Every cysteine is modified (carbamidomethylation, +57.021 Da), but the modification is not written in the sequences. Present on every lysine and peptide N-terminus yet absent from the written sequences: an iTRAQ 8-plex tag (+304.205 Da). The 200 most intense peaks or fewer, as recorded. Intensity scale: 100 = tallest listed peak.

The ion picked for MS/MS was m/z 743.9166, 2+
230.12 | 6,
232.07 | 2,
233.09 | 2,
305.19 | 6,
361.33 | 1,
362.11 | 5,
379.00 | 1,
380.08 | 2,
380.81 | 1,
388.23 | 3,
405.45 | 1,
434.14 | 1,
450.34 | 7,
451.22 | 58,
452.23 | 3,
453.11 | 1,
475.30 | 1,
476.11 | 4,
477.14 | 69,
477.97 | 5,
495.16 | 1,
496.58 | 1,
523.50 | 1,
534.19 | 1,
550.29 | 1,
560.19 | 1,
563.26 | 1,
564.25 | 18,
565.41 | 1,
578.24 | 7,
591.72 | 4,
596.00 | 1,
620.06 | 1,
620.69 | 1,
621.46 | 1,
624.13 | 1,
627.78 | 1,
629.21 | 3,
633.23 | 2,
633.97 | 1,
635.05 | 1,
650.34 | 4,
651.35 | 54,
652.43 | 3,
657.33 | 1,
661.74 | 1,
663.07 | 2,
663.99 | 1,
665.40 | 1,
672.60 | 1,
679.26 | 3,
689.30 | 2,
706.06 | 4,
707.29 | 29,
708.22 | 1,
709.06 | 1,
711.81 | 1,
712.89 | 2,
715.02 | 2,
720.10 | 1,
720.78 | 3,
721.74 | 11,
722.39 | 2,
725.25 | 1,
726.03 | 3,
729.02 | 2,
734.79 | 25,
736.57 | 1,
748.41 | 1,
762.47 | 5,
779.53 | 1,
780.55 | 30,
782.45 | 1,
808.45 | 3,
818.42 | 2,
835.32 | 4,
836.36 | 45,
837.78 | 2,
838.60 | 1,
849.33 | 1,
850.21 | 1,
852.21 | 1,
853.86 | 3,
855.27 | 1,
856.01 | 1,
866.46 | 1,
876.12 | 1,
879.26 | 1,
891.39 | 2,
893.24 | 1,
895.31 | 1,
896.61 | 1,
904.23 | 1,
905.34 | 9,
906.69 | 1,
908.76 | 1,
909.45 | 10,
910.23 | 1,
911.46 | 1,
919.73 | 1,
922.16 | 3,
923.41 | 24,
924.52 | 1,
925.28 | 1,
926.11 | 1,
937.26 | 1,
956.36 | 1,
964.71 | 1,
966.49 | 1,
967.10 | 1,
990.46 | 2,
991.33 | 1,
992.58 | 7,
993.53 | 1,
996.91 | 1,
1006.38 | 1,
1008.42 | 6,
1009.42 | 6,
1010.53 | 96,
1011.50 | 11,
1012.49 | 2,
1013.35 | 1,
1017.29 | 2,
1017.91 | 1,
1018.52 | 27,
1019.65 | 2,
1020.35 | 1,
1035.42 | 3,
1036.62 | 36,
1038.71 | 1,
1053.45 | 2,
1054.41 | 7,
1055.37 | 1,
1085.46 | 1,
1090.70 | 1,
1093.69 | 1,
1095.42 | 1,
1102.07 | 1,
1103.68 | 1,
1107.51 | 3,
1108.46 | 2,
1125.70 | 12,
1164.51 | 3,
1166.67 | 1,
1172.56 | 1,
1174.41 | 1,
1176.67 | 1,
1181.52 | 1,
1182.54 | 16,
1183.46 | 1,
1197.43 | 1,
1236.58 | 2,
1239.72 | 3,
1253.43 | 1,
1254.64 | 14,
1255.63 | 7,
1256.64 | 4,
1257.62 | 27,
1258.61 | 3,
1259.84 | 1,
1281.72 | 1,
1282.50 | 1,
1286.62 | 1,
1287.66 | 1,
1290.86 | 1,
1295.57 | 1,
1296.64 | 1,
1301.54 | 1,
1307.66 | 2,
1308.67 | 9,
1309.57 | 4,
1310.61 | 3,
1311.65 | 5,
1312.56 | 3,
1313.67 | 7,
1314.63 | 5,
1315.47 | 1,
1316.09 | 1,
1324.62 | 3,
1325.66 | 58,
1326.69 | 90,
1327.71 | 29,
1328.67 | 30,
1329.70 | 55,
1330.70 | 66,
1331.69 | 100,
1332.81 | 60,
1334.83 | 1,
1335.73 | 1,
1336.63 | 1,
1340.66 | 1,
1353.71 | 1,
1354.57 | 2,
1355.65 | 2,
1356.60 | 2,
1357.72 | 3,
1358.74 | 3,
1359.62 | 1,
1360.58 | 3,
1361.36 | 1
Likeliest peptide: GDTEESLK
Est. probability: 0.99
Modified residues: only the fixed ones | Chemical formula: C49[13C]14H107N15[15N]2O23 | Monoisotopic mass: 1485.8136 Da | Matched intensity: 42% | Protein's organism: Saccharomyces cerevisiae | Residues whose order the peaks leave open: none
Marked peaks: {"362.11": "b1", "451.22": "y1", "452.23": "y1 13C", "477.14": "b2", "477.97": "b2 13C", "564.25": "y2", "565.41": "y2 13C", "578.24": "b3", "651.35": "y3", "652.43": "y3 13C", "707.29": "b4", "708.22": "b4 13C", "734.79": "precursor-H2O++", "762.47": "y4-H2O", "780.55": "y4", "836.36": "b5", "905.34": "b6-H2O", "909.45": "y5", "923.41": "b6", "924.52": "b6 13C", "992.58": "y6-H2O", "993.53": "y6-H2O 13C", "1010.53": "y6", "1011.50": "y6 13C", "1018.52": "b7-H2O", "1019.65": "b7-H2O 13C", "1036.62": "b7", "1107.51": "y7-H2O", "1108.46": "y7-H2O 13C", "1125.70": "y7"}

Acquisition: The sample was prepared from Saccharomyces cerevisiae. Protease: trypsin. Fragmentation technique: CID. The fragment scans are low resolution (about ±0.5 m/z).